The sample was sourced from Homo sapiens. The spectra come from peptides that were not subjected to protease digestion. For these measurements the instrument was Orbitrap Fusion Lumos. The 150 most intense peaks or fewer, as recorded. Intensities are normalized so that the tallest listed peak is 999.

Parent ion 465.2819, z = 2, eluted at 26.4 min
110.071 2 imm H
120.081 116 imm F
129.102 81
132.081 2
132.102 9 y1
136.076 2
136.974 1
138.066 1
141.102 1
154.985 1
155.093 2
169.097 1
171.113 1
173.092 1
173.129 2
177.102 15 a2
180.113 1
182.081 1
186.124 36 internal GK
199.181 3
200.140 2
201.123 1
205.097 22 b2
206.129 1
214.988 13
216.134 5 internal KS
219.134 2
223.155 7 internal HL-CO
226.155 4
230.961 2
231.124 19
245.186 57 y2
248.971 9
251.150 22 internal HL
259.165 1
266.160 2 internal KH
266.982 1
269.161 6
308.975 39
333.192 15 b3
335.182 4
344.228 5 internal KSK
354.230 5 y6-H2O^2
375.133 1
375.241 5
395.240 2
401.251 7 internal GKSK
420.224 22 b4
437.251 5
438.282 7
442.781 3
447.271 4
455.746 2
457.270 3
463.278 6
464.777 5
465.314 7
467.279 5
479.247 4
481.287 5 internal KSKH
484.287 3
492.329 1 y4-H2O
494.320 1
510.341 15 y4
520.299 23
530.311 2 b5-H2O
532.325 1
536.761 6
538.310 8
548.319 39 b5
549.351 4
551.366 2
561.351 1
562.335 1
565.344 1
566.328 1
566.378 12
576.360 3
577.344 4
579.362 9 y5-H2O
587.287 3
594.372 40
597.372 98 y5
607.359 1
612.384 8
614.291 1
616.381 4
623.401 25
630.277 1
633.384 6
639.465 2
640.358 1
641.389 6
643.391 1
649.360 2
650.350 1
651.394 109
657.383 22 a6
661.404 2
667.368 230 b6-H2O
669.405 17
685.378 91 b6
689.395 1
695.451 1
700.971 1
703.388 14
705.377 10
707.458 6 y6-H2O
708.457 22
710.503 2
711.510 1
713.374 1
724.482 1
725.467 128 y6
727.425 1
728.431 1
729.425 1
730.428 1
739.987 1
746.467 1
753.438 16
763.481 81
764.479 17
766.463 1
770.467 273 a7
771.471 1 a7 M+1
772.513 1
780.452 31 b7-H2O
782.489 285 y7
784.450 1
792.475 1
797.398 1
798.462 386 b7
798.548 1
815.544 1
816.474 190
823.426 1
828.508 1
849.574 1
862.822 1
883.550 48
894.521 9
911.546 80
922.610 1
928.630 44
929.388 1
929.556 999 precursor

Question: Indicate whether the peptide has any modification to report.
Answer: No, there is none to report.

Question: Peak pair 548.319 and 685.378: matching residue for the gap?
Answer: With a residue mass of 137.059, histidine (H) matches the gap of 137.059.

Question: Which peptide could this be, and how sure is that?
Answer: FGKSKHLL
How sure: firm, 99%

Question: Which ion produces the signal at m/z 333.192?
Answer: The annotation at m/z 333.192 is b3, which stands for the first 3 residues (FGK), charge 1+.

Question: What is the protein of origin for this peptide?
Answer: Zinc finger protein 460 (ZNF460, Q14592), residues 205 to 212.

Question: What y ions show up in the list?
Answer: y1, y2, y4, y5, y6 and y7.